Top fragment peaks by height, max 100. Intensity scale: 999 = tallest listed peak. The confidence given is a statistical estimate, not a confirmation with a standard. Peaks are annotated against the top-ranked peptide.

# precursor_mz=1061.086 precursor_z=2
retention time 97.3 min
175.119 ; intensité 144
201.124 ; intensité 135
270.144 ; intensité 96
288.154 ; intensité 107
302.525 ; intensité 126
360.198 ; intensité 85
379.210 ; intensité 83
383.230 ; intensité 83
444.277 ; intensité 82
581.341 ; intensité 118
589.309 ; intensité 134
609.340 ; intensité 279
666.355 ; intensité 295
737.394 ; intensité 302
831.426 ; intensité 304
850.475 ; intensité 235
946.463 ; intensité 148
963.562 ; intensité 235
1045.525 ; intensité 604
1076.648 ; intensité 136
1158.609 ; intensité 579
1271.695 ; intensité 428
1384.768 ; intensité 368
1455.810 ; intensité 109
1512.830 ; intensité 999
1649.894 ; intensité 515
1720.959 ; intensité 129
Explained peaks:
175.119 → y1 +R
360.198 → y4 +GAG
589.309 → y6 +QT
831.426 → y8 +EI
946.463 → y9 +D
1045.525 → y10 +V
1158.609 → y11 +I
1271.695 → y12 +L
1384.768 → y13 +L
1455.810 → y14 +A
1512.830 → y15 +G
1649.894 → y16 +H
201.124 → b2 +SL
288.154 → b3 +S
609.340 → b6 +LAH
666.355 → b7 +G
737.394 → b8 +A
850.475 → b9 +L
963.562 → b10 +L
1076.648 → b11 +I
270.144 → b3-H2O
383.230 → b4-H2O
581.341 → a6
379.210 → internal LAHG
Best match: SLSLAHGALLIVDEIQTGAGR
Confidence: confident
Molecular formula: C92H157N27O30
Calculated mass: 2120.1590 Da
Bonds covered: 14 of 20

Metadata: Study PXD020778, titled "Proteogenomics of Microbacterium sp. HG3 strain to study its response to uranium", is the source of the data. This one is from Microbacterium sp. The sample: strain: HG3. Digested with trypsin. Which instrument? Q Exactive HF.